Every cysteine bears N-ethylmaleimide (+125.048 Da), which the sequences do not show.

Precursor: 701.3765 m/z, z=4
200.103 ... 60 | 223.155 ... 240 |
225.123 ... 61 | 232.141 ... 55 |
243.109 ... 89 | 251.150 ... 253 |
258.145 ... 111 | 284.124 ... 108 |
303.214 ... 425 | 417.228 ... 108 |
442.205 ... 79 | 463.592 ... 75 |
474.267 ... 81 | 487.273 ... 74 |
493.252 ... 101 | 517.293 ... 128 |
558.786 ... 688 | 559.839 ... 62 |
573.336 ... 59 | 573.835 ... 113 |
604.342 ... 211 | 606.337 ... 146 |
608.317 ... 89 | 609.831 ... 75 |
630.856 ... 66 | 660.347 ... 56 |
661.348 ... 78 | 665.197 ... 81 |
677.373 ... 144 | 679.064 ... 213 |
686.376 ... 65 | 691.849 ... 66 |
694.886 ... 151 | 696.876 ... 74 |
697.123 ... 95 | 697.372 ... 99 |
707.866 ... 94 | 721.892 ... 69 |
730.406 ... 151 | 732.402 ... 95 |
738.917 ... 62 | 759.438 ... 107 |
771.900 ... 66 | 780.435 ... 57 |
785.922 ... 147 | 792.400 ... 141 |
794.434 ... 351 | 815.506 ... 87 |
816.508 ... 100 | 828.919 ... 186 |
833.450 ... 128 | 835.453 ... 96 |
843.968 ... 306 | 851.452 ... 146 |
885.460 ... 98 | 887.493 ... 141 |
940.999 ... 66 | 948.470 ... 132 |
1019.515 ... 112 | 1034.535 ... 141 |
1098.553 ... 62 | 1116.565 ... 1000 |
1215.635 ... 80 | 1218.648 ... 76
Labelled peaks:
- internal-QA, 200.103
- a(2)+, 223.155
- internal-NQ, 243.109
- b(2)+, 251.150
- internal-PAD, 284.124
- y(2)+, 303.214
- y(7)++, 417.228
- internal-NQAQ, 442.205
- b(12)+++, 463.592
- b(13)+++, 487.273
- b(4)+, 493.252
- b(9)++, 517.293
- y(10)++, 558.786
- b(10)++, 573.835
- y(5)+, 604.342
- b(5)+, 606.337
- y(11)++, 608.317
- b(11)++, 630.856
- b(6)-NH3+, 660.347
- b(6)+, 677.373
- b(12)-NH3++, 686.376
- b(12)++, 694.886
- precursor-H2O++++, 696.876
- precursor-NH3++++, 697.123
- precursor-NH3++++ isotope, 697.372
- y(13)++, 707.866
- b(13)-NH3++, 721.892
- b(13)++, 730.406
- y(6)+, 732.402
- y(14)++, 771.900
- b(14)-NH3++, 785.922
- b(7)+, 792.400
- b(14)++, 794.434
- y(15)++, 828.919
- y(7)+, 833.450
- b(15)-NH3++, 835.453
- b(15)++, 843.968
- y(23)+++, 851.452
- y(16)++, 885.460
- y(8)+, 948.470
- y(9)+, 1019.515
- y(10)-H2O+, 1098.553
- y(10)+, 1116.565
- y(11)+, 1215.635
Hits:
#1 HINQLADKLINQAQVPADTQSVDKR (confidence 99%)
Modified residues: none
Theoretical neutral mass: 2801.4784 Da
Bond coverage: 18 of 24
Taxon: Drosophila melanogaster
Measured neutral mass: 2801.477 Da
Order taken from the database: H1-I2, N3-Q4, K8-L9, S21-D23, K24-R25

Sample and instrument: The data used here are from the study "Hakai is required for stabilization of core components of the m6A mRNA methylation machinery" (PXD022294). This one is from Drosophila melanogaster. The study asks how the E3 ubiquitin ligase Hakai contributes to the m6A mRNA methyltransferase complex in Drosophila S2R+ cells. Proteome analyses compared Hakai-depleted cells with lacZ dsRNA control cells using SILAC forward and reverse label swaps, and label-free proteomes were acquired for control knockdowns. The digest was prepared with trypsin. Instrument: Q Exactive Plus (fragmentation by HCD).